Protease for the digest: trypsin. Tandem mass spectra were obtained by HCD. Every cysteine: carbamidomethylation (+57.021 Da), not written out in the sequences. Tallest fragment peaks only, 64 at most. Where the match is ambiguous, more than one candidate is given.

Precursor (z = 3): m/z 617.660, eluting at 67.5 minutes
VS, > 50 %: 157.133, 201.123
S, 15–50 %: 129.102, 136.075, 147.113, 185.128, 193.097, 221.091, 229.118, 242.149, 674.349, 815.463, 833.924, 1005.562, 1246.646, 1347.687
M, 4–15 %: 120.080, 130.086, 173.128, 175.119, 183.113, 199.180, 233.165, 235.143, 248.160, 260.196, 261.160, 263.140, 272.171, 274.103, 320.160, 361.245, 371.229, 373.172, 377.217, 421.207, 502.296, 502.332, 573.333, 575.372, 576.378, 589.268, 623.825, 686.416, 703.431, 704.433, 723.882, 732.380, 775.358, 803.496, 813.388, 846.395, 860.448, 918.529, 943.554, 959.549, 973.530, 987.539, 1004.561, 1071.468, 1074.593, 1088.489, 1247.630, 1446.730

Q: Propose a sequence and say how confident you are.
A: {"ALGYVTGDMKELANQLK": "99%"}

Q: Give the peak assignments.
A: y1 147.113, y2 260.196, y4 502.296, y5 573.333, y6 686.416, y7 815.463, y8 943.554, y9 1074.593, y11 1246.646, y11^2 623.825, y12 1347.687, y12^2 674.349, y13^2 723.882, y15^2 833.924, b2 185.128, b3 242.149, y1-H2O 129.102, y1-NH3 130.086, y3-NH3 371.229, a2 157.133, internal VT-CO 173.128, internal VT-H2O 183.113, internal GY-CO 193.097, internal VT 201.123, internal GY 221.091, internal YV-CO 235.143, internal YV 263.140, internal TGD 274.103, internal GYV 320.160, internal VTGD 373.172, internal GYVT 421.207, Imm-Y 136.075

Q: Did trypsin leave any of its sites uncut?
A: 1, namely after K10.